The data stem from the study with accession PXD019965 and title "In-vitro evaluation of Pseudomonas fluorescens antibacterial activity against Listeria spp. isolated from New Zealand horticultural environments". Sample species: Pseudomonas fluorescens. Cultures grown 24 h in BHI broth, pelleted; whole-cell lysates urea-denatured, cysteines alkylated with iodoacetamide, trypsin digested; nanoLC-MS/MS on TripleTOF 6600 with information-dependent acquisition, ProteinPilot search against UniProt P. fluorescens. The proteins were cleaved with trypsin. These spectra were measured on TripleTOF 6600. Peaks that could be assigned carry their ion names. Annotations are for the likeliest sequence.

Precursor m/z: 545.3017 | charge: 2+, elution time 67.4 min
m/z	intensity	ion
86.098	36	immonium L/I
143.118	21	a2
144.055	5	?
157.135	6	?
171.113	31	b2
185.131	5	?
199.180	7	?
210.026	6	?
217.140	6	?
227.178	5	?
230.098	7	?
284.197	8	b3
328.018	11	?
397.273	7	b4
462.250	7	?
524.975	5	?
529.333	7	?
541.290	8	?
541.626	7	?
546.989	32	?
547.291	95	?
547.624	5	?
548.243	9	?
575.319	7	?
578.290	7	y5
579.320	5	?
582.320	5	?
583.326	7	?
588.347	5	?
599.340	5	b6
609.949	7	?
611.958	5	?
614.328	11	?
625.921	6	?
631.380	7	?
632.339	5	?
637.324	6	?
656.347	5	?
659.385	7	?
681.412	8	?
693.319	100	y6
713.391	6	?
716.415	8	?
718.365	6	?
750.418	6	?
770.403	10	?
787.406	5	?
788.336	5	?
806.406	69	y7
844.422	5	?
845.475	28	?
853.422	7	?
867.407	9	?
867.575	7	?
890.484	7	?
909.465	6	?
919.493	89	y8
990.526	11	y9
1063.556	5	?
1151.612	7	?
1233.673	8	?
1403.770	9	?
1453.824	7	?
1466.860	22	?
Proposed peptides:
1. VALIDSLC[Carbamidomethyl]AK (0.70)
2. VALIDSIC[Carbamidomethyl]AK (0.25)
I/L variants: identical fragment masses.
Measured neutral mass: 1088.589 Da